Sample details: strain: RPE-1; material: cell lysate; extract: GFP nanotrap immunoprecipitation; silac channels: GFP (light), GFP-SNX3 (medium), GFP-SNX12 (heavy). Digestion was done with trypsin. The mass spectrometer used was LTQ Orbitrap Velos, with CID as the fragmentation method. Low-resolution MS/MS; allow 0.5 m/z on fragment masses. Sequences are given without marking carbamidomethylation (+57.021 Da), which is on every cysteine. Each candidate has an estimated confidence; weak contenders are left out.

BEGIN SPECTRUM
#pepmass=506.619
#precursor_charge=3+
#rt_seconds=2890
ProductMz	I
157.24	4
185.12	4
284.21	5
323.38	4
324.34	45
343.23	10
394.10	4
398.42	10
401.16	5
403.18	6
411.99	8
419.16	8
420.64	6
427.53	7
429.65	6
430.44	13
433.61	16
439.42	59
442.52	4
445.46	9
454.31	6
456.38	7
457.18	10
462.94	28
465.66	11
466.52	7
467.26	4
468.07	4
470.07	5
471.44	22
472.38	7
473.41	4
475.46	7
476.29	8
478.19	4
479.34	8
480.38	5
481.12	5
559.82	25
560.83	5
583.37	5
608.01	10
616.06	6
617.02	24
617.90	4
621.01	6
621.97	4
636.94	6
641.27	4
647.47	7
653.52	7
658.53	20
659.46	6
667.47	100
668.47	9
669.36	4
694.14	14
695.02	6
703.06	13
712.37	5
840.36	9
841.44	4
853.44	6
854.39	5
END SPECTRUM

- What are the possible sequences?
  LATNTSAPDLK[Label:13C(6)15N(2)]NVR[Label:13C(6)15N(4)] [very high, 99%]

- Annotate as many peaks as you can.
  y2 (284.21); y5 2+ (324.34); y3 (398.42); y7 2+ (430.44); y12-H2O 3+ (439.42); y12 3+ (445.46); y8 2+ (465.66); y10 2+ (559.82); y11-H2O 2+ (608.01); y11 2+ (617.02); y5 (647.47); b13-H2O 2+ or y12-H2O 2+ (658.53); y12 2+ or b13 2+ (667.47); y13 2+ (703.06)

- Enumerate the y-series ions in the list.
  y2, y3, y5, y7, y8, y10, y11, y12 and y13.